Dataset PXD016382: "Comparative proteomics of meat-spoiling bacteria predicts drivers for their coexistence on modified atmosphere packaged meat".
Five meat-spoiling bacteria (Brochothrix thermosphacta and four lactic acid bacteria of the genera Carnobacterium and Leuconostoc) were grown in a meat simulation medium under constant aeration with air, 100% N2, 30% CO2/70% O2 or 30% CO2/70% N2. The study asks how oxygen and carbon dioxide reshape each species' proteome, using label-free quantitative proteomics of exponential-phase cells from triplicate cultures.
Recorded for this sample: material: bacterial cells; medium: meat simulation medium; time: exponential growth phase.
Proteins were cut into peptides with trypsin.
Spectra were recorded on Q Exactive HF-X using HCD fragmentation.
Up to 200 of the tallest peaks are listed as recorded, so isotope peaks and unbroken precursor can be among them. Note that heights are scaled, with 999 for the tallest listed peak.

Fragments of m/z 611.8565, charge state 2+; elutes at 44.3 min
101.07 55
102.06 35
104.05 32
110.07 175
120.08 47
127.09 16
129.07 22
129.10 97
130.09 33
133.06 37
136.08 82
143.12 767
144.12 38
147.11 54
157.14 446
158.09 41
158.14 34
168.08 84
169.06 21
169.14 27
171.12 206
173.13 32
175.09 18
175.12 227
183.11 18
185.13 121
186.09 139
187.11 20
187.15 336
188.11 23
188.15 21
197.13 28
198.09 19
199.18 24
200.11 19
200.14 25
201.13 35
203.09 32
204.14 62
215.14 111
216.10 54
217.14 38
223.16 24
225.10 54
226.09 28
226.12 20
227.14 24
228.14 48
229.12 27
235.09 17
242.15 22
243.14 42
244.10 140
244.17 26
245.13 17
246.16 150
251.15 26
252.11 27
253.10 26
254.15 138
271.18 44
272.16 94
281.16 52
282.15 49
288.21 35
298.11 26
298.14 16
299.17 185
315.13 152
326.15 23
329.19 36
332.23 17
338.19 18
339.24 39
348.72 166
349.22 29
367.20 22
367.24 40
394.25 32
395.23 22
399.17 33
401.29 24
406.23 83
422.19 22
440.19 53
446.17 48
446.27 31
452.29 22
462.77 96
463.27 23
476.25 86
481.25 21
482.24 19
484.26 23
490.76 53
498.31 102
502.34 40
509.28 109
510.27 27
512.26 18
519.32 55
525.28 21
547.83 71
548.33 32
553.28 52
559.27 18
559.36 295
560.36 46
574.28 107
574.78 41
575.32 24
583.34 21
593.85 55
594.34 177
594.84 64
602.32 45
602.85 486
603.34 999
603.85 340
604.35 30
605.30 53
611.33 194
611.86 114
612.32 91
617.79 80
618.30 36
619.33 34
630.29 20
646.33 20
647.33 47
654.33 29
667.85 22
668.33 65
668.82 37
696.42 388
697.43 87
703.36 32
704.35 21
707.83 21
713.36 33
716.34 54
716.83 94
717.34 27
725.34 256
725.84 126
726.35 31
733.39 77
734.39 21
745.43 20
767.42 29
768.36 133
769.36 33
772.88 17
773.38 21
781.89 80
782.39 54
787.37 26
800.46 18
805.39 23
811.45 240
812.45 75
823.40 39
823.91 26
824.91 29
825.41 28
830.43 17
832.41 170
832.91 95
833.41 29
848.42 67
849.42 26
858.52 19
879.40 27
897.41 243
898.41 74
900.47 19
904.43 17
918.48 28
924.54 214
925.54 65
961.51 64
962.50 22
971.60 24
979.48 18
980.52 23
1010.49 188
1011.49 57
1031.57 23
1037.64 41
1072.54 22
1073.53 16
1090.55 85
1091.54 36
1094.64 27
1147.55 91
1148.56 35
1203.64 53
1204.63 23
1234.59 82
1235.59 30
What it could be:
#1 QGILDHGTLLR	99%
Formula: C53H91N17O16
Calculated monoisotopic mass: 1221.6830 Da
Precursor mass error: +12.6 ppm
Matched intensity: 38%
Bond coverage: 10 of 10
Protein match: Glutamyl aminopeptidase (pepA, A0AB35G036)
Residues: 251-261
Organism: Leuconostoc gelidum
Precursor neutral mass: 1221.698 Da
Order not shown by the fragments: none
Labelled peaks:
| m/z | ion |
|---|---|
| 175.12 | y1+ |
| 288.21 | y2+ |
| 401.29 | y3+ |
| 502.34 | y4+ |
| 559.36 | y5+ |
| 696.42 | y6+ |
| 348.72 | y6++ |
| 811.45 | y7+ |
| 406.23 | y7++ |
| 924.54 | y8+ |
| 462.77 | y8++ |
| 519.32 | y9++ |
| 1094.64 | y10+ |
| 547.83 | y10++ |
| 186.09 | b2+ |
| 299.17 | b3+ |
| 168.08 | b2-H2O+ |
| 169.06 | b2-NH3+ |
| 281.16 | b3-H2O+ |
| 282.15 | b3-NH3+ |
| 394.25 | b4-H2O+ |
| 395.23 | b4-NH3+ |
| 509.28 | b5-H2O+ |
| 646.33 | b6-H2O+ |
| 647.33 | b6-NH3+ |
| 703.36 | b7-H2O+ |
| 704.35 | b7-NH3+ |
| 805.39 | b8-NH3+ |
| 918.48 | b9-NH3+ |
| 1031.57 | b10-NH3+ |
| 101.07 | a1+ |
| 158.09 | a2+ |
| 271.18 | a3+ |
| 602.85 | precursor-H2O++ |
| 603.34 | precursor-NH3++ |
| 254.15 | int. GTL-H2O |
| 272.16 | int. GTL |
| 110.07 | Imm-H |
| 349.22 | y6++ isotope |
| 463.27 | y8++ isotope |
| 548.33 | y10++ isotope |
| 560.36 | y5+ isotope |
| 603.85 | precursor-NH3++ isotope |
| 604.35 | precursor-NH3++ 2nd isotope |
| 697.43 | y6+ isotope |
| 812.45 | y7+ isotope |
| 925.54 | y8+ isotope |
Likely also present: AIDQAMIELDGTENKGK [z=3] - y1+ 147.11, b2+ 185.13, y2+ 204.14, y3+ 332.23, y5+ 575.32, y7+ 733.39, y8+ 848.42, y9+ 961.51, y10+ 1090.55, y11+ 1203.64